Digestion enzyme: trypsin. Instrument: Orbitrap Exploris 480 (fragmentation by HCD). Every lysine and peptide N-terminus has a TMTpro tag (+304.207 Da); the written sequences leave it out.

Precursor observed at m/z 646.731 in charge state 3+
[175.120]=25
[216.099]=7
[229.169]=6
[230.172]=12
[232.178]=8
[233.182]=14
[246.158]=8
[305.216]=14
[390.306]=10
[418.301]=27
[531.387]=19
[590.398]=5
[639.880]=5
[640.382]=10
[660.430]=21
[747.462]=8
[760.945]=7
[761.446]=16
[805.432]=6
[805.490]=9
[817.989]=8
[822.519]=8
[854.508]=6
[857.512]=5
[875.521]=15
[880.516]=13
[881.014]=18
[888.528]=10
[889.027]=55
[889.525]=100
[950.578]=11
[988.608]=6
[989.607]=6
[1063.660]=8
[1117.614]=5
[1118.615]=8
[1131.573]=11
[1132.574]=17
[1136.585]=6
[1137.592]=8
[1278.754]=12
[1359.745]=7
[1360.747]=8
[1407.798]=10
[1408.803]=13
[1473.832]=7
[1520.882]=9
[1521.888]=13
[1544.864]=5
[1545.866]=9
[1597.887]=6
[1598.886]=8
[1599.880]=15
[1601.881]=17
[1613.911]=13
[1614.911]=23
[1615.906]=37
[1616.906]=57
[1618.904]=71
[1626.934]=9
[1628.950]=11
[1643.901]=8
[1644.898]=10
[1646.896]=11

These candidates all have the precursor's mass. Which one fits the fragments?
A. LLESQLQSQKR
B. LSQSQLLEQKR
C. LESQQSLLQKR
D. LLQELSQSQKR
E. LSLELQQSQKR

Result: A, LLESQLQSQKR. Matches among the b and y ions: 15 for A, 4 for B, 4 for C, 9 for D and 8 for E.

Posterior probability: 0.99
Peak annotations: 175.120 (y1), 822.519 (y4), 950.578 (y5), 1063.660 (y6), 1278.754 (y8), 639.880 (y8++), 1407.798 (y9), 1520.882 (y10), 760.945 (y10++), 418.301 (b1), 531.387 (b2), 660.430 (b3), 747.462 (b4), 875.521 (b5), 988.608 (b6), 590.398 (y2-NH3), 805.490 (y4-NH3), 857.512 (b5-H2O), 390.306 (a1), 305.216 (whole tag), 989.607 (b6 M+1), 1408.803 (y9 M+1), 1521.888 (y10 M+1)